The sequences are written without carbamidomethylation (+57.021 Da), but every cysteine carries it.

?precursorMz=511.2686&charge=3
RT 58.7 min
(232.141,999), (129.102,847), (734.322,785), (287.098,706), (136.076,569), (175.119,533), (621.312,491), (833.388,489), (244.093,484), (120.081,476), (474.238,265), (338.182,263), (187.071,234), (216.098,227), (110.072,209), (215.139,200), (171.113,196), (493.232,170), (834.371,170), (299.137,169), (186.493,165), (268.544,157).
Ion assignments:
y1 +R: 175.119
y2 +G: 232.141
y6: 734.322
y7 +V: 833.388
b2 +LG: 171.113
internal TI: 215.139
internal TN: 216.098
Imm-H: 110.072
Imm-Y: 136.076
Ranked matches:
  LGVTNTIVSHYDGR | high
Modifications: none; Formula: C66H106N20O22; Monoisotopic mass: 1530.7791 Da; Backbone bonds with an ion: 5 of 13; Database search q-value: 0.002; Observed mass: 1530.784 Da; Order not fixed by the main ion series: L1-G2, V3-I7, S9-D12

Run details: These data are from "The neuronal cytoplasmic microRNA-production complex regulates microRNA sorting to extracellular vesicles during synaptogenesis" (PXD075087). Taxonomy: Rattus norvegicus. Sample details: material: primary embryonic neurons; time: 7 days in vitro; treatment: TRBP antibody immunoprecipitation. Proteolysis was carried out with trypsin. Source instrument: Q Exactive Plus.